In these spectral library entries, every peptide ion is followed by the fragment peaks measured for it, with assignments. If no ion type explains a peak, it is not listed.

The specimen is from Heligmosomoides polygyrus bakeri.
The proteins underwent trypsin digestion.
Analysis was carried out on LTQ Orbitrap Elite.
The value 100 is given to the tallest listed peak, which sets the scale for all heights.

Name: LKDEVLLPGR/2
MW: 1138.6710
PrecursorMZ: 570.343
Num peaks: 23
175.12 4 y1
242.19 26 b2
329.19 36 y3
357.22 13 b3
442.28 23 y4
457.23 4 internal-DEVL
468.25 2 b4-H2O
472.24 4 internal-KDEV
486.26 6 b4
505.29 4 y9-NH3^2
513.80 53 y9^2
555.36 45 y5
561.34 4 prec-H2O^2
585.33 10 b5
654.43 21 y6
670.42 2 a6
698.41 7 b6
765.46 2 y7-H2O
783.47 23 y7
811.49 6 b7
880.49 2 y8-H2O
898.50 100 y8
1026.60 3 y9
Estimated probability: 99%

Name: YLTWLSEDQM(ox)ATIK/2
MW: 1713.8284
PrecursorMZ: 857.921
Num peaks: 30
136.08 33 immonium Y
147.11 12 y1
159.09 25 immonium W
249.16 75 a2
277.15 71 b2
360.20 26 b3-H2O
378.20 52 b3
383.21 10 internal-LTW-H2O
401.22 22 internal-LTW
432.28 9 y4
546.27 24 b4-H2O
564.28 12 b4
649.37 10 a5
659.35 8 b5-H2O
669.33 7 y11^2
677.36 6 b5
707.38 10 y6
710.85 5 y12-H2O^2
822.40 15 y7
848.92 8 prec-H2O^2
951.45 19 y8
974.48 26 y9-CH4SO
1020.47 6 y9-H2O
1038.48 100 y9
1087.56 15 y10-CH4SO
1151.56 58 y10
1273.65 8 y11-CH4SO
1337.64 22 y11
1374.69 7 y12-CH4SO
1438.69 20 y12
Estimated probability: 99%